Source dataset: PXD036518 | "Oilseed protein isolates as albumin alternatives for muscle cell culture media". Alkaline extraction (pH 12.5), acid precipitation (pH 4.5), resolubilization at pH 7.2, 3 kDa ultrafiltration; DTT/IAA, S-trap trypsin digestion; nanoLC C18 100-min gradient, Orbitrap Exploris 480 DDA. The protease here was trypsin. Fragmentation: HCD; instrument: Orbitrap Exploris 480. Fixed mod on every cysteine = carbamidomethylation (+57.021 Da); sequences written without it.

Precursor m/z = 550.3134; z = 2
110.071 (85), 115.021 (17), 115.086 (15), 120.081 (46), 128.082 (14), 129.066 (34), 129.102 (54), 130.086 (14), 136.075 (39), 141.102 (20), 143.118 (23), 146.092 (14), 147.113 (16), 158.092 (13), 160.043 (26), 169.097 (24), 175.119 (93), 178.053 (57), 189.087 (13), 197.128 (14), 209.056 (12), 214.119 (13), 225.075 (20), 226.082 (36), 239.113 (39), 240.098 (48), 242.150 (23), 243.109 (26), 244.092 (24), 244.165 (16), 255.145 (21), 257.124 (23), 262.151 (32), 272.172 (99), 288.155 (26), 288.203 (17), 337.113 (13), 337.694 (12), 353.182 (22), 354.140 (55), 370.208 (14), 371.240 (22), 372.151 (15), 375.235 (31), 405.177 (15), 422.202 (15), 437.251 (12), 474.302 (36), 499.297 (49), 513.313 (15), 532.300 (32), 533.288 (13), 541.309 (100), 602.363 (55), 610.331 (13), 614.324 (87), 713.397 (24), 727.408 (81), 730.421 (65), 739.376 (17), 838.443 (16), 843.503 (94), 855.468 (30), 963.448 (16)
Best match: QQLQQVISR
Certainty: 0.99
Molecular formula: C46H82N16O15 | Theoretical neutral mass: 1098.6146 Da | Precursor error: -2.1 ppm | Bonds covered: 7 of 8 | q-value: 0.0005
Marked peaks: 175.119 y1 +R, 262.151 y2 +S, 375.235 y3 +I, 474.302 y4 +V, 602.363 y5 +Q, 730.421 y6 +Q, 843.503 y7 +L, 257.124 b2 +QQ, 370.208 b3 +L, 158.092 y1-NH3, 713.397 y6-NH3, 239.113 b2-H2O, 240.098 b2-NH3, 353.182 b3-NH3, 541.309 parent-H2O^2+